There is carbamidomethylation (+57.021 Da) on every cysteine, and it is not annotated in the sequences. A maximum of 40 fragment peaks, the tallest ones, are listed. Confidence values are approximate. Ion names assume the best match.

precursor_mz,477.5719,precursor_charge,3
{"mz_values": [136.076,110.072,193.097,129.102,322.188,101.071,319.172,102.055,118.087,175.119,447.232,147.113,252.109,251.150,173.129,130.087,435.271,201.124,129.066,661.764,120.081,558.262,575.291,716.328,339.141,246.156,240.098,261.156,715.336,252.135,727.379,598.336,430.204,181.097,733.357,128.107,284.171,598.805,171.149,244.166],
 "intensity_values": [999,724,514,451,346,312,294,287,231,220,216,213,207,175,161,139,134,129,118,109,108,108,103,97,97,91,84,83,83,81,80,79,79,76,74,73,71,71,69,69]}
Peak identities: [(175.12, "y1 +R"), (319.17, "y3 +GS"), (447.23, "y4 +Q"), (575.29, "y5 +Q"), (251.15, "b2 +IH"), (322.19, "b3 +A"), (435.27, "b4 +I"), (598.34, "b5 +Y"), (727.38, "b6 +E"), (430.20, "y4-NH3"), (558.26, "y5-NH3"), (101.07, "immonium Q"), (102.06, "immonium E"), (110.07, "immonium H"), (136.08, "immonium Y")]
What it could be:
1) IHAIYEEQQGSR (prob. 99%)
Modified residues: none | Calculated monoisotopic mass: 1429.6950 Da | Explained intensity: 54% | Cleavages seen: 9 of 11 | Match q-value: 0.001 | Precursor neutral mass: 1429.694 Da | Order taken from the database: I1-H2, G10-S11

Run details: Organism(s): Saccharomyces cerevisiae. The study asks how glucose availability, via the Ras-cAMP-PKA pathway, regulates histone H3K4 trimethylation through phosphorylation of the demethylase Jhd2 by the PKA subunit Tpk2. Affinity purification-mass spectrometry of tagged Jhd2 and Tpk2 from yeast was used to find interacting proteins and to map Jhd2 phosphorylation sites (S321, S340). The sample: material: affinity-purified protein complexes from cell lysate; medium: YPD rich medium; time: grown to OD600 1.0; extract: anti-FLAG or IgG bead affinity purification, on-bead trypsin digest. The sample was digested using trypsin. The mass spectrometer used was Q Exactive HF, with HCD as the fragmentation method.